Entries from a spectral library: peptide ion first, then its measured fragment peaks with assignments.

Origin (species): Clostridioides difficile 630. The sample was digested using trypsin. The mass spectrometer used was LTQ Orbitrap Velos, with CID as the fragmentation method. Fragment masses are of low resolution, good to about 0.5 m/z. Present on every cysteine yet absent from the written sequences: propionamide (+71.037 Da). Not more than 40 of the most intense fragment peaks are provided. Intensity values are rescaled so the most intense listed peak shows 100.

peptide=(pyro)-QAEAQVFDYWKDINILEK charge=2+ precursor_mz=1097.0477
1692.9,15 "b14 isotope"
1691.9,27 "b14"
1684.1,15 "y13 isotope"
1683.1,25 "y13"
1584.9,56 "y12 isotope"
1583.9,99 "y12"
1578.8,23
1577.9,16 "b13"
1465.8,27 "b12 isotope"
1464.8,65 "b12"
1437.9,44 "y11 isotope"
1436.8,76 "y11"
1322.8,55 "y10 isotope"
1321.8,89 "y10"
1308.8,14
1222.7,17 "b10 isotope"
1221.6,20 "b10"
1159.8,38 "y9 isotope"
1158.7,81 "y9"
1082.5,15
1078.8,20
973.8,17 "y8 isotope"
972.7,63 "y8"
941.8,48 "y15 2+"
933.6,14
906.1,21 "y14 2+"
903.6,31
902.9,29 "b15 2+"
872.5,18 "b8"
844.5,48 "y7"
842.1,28 "y13 2+"
792.4,14 "y12 2+"
757.2,20 "b7"
729.5,33 "y6"
616.4,23 "y5"
611.3,16 "b6 isotope"
610.3,100 "b6"
511.2,44 "b5"
389.2,12 "y3"
383.2,27 "b4"
Assignment confidence: confident